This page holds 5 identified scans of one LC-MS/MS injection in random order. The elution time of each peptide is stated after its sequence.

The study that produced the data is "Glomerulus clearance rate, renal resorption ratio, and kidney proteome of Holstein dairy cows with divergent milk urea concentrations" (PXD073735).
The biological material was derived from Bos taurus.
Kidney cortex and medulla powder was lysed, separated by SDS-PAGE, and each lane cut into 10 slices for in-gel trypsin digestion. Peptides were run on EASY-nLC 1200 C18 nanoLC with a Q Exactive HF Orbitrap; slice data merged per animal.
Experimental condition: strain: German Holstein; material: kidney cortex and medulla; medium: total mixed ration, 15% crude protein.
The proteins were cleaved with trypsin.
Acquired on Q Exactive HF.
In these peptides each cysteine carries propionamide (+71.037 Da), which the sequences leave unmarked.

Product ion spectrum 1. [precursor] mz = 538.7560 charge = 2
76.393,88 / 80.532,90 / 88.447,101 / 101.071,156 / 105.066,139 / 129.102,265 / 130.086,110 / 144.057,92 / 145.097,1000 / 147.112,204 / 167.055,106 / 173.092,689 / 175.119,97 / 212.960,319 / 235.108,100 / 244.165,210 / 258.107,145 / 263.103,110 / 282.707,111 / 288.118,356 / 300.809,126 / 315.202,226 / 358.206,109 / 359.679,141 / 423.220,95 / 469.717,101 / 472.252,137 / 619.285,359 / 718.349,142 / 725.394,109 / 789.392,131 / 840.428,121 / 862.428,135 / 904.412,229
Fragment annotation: 145.10: a2 | 173.09: b2 | 619.29: y5 | 288.12: b3 | 129.10: y1-18 | 904.41: y8 | 244.17: y2 | 147.11: y1 | 258.11: internal ADA | 718.35: y6 | 359.68: y6^2+ | 472.25: y4 | 789.39: y7 | 130.09: y1-17 | 725.39: y7-64 | 358.21: y3
Sequence: TADAVM[+15.9949]NNPK (high)
RT (min): 11.2

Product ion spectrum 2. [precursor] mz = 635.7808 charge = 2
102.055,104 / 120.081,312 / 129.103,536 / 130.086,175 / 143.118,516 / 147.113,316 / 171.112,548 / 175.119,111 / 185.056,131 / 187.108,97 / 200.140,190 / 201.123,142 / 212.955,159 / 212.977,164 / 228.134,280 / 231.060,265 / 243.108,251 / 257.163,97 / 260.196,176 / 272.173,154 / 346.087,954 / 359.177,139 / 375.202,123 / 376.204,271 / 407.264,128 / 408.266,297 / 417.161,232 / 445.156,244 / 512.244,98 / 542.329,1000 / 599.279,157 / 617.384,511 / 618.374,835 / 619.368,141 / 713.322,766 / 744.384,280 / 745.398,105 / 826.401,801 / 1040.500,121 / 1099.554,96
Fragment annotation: 346.09: b3 | 826.40: y7 | 713.32: y6 | 231.06: b2 | 445.16: b4 | 417.16: a4 | 599.28: y5 | 1040.50: y9 | 175.12: y1 | 512.24: y4
Sequence: N[+0.9840]DDVINSSSYR (high)
RT (min): 37.0

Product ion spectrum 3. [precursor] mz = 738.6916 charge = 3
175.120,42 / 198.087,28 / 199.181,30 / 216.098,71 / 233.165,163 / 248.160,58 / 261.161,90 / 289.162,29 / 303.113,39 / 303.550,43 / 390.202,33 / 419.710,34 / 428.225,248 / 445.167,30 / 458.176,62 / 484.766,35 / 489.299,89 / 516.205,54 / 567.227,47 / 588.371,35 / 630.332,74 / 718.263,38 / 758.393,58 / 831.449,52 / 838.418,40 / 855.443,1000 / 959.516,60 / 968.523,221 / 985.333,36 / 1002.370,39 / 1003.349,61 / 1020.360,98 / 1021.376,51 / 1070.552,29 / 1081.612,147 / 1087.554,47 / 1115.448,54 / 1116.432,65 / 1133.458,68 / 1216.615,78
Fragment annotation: 855.44: y7 | 428.23: y7^2+ | 968.52: y8 | 1081.61: y9 | 1020.36: b9 | 630.33: y5 | 216.10: b2 | 1133.46: b10 | 1116.43: b10-17 | 1003.35: b9-17 | 758.39: y6 | 516.21: b5 | 1115.45: b10-18 | 175.12: y1 | 838.42: y7-17 | 1002.37: b9-18 | 303.11: internal CQ | 718.26: b7 | 484.77: y8^2+ | 419.71: y7-17^2+ | 445.17: b4 | 289.16: y2 | 198.09: b2-18
Sequence: NTNDAN[+0.9840]SCQIIIPQNQVNR (fairly high)
RT (min): 49.7

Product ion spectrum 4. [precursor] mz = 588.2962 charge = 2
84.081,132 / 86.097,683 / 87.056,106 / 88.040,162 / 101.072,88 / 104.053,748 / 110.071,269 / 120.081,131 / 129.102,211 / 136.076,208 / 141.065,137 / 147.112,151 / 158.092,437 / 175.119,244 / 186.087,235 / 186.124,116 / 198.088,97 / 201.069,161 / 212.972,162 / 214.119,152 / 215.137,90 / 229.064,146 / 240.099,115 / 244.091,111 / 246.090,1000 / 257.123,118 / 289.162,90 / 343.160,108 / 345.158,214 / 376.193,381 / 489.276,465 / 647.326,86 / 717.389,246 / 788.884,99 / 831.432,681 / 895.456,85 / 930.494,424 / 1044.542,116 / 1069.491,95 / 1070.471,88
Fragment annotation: 246.09: b2 | 104.05: imm M | 86.10: imm L/I | 831.43: y7 | 489.28: y4 | 158.09: y1-17 | 930.49: y8 | 376.19: y3 | 717.39: y6 | 175.12: y1 | 345.16: b3 | 214.12: internal NV | 229.06: b2-17 | 1044.54: y9 | 186.12: internal NV-28 | 244.09: internal NE | 343.16: internal VNE | 87.06: imm N | 289.16: y2
Sequence: MNVNEVISNR (high)
RT (min): 45.7

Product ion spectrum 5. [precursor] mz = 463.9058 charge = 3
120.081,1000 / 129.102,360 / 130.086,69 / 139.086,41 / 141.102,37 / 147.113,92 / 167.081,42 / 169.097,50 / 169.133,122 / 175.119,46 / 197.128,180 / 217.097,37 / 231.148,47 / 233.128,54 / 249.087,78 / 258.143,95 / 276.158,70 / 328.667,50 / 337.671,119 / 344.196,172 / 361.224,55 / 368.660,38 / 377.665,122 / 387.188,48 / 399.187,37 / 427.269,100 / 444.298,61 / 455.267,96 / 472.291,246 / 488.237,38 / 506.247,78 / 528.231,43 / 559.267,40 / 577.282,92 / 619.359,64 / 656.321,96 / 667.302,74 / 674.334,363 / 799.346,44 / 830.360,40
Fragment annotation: 120.08: imm F | 674.33: y6 | 129.10: y1-18 | 472.29: b4 | 197.13: internal PV | 344.20: internal FPV | 377.67: y7-17^2+ | 169.13: internal PV-28 | 337.67: y6^2+ | 656.32: y6-18 | 455.27: b4-17 | 258.14: y2-18 | 577.28: y5 | 147.11: y1 | 506.25: y4 | 276.16: y2 | 130.09: y1-17 | 619.36: b5 | 444.30: a4 | 328.67: y6-18^2+ | 169.10: internal PA | 387.19: y3-18 | 528.23: internal PATEE | 559.27: y5-18 | 488.24: y4-18 | 399.19: internal PATE | 141.10: internal PA-28
Sequence: KFPVFN[-17.0265]PATEEK (fairly high)
RT (min): 55.2